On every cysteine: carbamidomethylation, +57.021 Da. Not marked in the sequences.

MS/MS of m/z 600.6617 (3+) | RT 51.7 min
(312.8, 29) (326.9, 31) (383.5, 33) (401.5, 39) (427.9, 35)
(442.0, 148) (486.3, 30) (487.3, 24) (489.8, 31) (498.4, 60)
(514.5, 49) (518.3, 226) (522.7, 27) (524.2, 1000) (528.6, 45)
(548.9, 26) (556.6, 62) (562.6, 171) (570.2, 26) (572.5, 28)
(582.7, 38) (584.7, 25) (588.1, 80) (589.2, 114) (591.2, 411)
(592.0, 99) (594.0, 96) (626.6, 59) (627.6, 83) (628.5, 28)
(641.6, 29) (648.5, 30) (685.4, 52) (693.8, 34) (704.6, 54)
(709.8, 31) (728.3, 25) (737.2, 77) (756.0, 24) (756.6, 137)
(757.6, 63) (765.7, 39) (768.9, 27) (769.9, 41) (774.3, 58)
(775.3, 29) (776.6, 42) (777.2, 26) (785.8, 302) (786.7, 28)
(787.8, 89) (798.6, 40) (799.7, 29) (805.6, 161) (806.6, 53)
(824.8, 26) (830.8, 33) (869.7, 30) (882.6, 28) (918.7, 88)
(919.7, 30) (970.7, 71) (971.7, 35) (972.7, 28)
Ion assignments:
704.6  y6
805.6  y7 +T
918.7  y8 +L
785.8  y14^2
524.2  y14^3
562.6  y15^3 +D
882.6  b8
442.0  b8^2
518.3  y14-18^3
806.6  y7 isotope
919.7  y8 isotope
Assignment: DDPSK(+6.02)PVHLTAFLGYK(+6.02)
Posterior probability: 0.99
Other candidates: none close
Calculated monoisotopic mass: 1798.9656 Da; Explained intensity: 45%; Cleavages seen: 5 of 15; Organism: Homo sapiens; Measured neutral mass: 1798.963 Da; Order taken from the database: P3-H8, A11-K16

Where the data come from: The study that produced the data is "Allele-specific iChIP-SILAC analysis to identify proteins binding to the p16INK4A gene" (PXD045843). Sample from Homo sapiens. The sample: strain: HCT116; material: cells; treatment: anti-FLAG immunoprecipitation (iChIP of p16INK4A locus). The enzyme used for digestion was trypsin. How were the spectra acquired? On LTQ Orbitrap Velos, using CID. Low-resolution MS/MS; allow 0.5 m/z on fragment masses.